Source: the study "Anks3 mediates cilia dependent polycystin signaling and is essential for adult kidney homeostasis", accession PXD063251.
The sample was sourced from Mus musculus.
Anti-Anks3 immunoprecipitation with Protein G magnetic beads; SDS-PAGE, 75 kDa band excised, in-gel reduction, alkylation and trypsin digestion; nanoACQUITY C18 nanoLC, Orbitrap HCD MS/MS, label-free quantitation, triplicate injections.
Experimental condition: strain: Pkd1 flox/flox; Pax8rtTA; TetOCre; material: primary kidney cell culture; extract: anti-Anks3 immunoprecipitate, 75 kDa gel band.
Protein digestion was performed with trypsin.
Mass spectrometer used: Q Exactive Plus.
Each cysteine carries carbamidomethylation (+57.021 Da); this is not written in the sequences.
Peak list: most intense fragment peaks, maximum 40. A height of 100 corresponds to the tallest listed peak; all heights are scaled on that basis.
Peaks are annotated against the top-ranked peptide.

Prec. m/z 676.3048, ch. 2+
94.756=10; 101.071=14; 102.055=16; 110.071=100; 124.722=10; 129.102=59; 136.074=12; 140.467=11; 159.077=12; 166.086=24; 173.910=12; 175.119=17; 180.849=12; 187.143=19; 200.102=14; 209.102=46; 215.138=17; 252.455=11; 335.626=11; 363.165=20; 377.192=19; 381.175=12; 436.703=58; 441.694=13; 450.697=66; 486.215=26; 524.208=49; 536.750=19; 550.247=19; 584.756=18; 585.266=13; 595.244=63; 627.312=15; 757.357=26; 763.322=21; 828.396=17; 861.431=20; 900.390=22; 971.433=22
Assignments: 101.071 (a2) | 102.055 (Imm-E) | 110.071 (Imm-H) | 166.086 (y1) | 200.102 (int(AQ)) | 209.102 (int(HA)) | 363.165 (y3-H2O) | 377.192 (int(HAPA)) | 381.175 (y3) | 441.694 (b9-H2O++) | 450.697 (b9++) | 486.215 (b10++) | 524.208 (b5) | 550.247 (b11++) | 584.756 (b12-H2O++) | 595.244 (b6) | 757.357 (y7) | 763.322 (b8) | 828.396 (y8) | 900.390 (b9) | 971.433 (b10)
Candidate: AGEEHAPAHAQSF (99%)
Modifications: none | Elemental formula: C58H82N18O20 | Mass error: -0.2 ppm | Share of listed intensity explained: 65% | Species: Mus musculus | Measured neutral mass: 1350.595 Da | Termini: one end was not made by the enzyme | Residues whose order the peaks leave open: A1-H5, P7-A8